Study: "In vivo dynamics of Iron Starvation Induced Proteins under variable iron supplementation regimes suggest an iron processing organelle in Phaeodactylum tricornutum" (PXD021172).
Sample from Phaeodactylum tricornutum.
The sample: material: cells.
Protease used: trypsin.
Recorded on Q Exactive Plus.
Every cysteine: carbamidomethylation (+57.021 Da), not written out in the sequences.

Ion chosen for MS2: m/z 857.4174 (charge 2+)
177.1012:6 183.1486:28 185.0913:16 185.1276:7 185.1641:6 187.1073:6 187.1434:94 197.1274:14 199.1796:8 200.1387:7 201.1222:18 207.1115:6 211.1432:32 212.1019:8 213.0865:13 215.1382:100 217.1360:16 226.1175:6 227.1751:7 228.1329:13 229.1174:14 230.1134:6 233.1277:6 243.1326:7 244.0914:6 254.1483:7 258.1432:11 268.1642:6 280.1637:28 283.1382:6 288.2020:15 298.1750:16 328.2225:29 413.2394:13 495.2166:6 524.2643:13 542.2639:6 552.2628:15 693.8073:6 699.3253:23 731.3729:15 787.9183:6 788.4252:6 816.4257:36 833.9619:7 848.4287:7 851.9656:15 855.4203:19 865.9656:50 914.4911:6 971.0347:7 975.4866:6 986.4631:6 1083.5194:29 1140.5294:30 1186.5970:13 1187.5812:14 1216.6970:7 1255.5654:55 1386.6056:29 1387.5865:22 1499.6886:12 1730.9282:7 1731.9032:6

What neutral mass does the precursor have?
Neutral mass: 1712.820 Da; formula: (m/z − 1.00728) × 2.

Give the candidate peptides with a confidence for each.
TIIMN(deam)GPMGVFEFEK (0.99)

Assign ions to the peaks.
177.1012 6 ?
183.1486 28 ?
185.0913 16 ?
185.1276 7 ?
185.1641 6 ?
187.1073 6 ?
187.1434 94 a2
197.1274 14 b2-H2O
199.1796 8 internal-II-CO
200.1387 7 ?
201.1222 18 ?
207.1115 6 ?
211.1432 32 ?
212.1019 8 ?
213.0865 13 ?
215.1382 100 b2
217.1360 16 ?
226.1175 6 ?
227.1751 7 internal-II
228.1329 13 ?
229.1174 14 ?
230.1134 6 ?
233.1277 6 ?
243.1326 7 ?
244.0914 6 ?
254.1483 7 ?
258.1432 11 y2-H2O
268.1642 6 ?
280.1637 28 ?
283.1382 6 ?
288.2020 15 ?
298.1750 16 ?
328.2225 29 b3
413.2394 13 ?
495.2166 6 ?
524.2643 13 ?
542.2639 6 y9++
552.2628 15 y4
693.8073 6 y12++
699.3253 23 y5
731.3729 15 ?
787.9183 6 ?
788.4252 6 ?
816.4257 36 ?
833.9619 7 ?
848.4287 7 ?
851.9656 15 ?
855.4203 19 y7
865.9656 50 ?
914.4911 6 ?
971.0347 7 ?
975.4866 6 ?
986.4631 6 y8
1083.5194 29 y9
1140.5294 30 y10
1186.5970 13 ?
1187.5812 14 ?
1216.6970 7 ?
1255.5654 55 y11
1386.6056 29 y12
1387.5865 22 ?
1499.6886 12 y13
1730.9282 7 ?
1731.9032 6 ?

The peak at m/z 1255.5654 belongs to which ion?
m/z 1255.5654 represents y11, namely the last 11 residues (NGPMGVFEFEK), charge 1+.

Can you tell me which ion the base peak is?
The ion b2 gives the peak at m/z 215.1382; it corresponds to the first 2 residues (TI), charge 1+.